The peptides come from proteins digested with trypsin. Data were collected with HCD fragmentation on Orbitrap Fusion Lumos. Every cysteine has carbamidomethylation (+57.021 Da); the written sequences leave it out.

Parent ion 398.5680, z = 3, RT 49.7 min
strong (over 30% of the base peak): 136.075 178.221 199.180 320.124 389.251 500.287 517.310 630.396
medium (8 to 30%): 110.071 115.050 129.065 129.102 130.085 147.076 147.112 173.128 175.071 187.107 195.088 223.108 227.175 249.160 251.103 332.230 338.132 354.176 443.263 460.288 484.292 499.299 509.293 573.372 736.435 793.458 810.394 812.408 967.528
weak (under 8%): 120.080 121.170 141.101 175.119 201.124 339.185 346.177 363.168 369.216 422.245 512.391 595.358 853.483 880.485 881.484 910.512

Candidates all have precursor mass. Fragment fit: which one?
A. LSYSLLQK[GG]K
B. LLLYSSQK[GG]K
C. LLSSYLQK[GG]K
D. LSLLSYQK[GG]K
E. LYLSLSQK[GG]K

Option C: LLSSYLQK[GG]K.

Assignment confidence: near certain
Assigned peaks: 147.112: y1 +K, 389.251: y2 +K[GG], 517.310: y3 +Q, 630.396: y4 +L, 793.458: y5 +Y, 880.485: y6 +S, 967.528: y7 +S, 227.175: b2 +LL, 129.102: y1-H2O, 130.085: y1-NH3, 499.299: y3-H2O, 500.287: y3-NH3, 199.180: a2, 147.076: internal SS-CO, 173.128: internal LS-CO, 175.071: internal SS, 201.124: internal LS, 223.108: internal SY-CO, 251.103: internal SY, 484.292: internal LQK[GG], 136.075: Imm-Y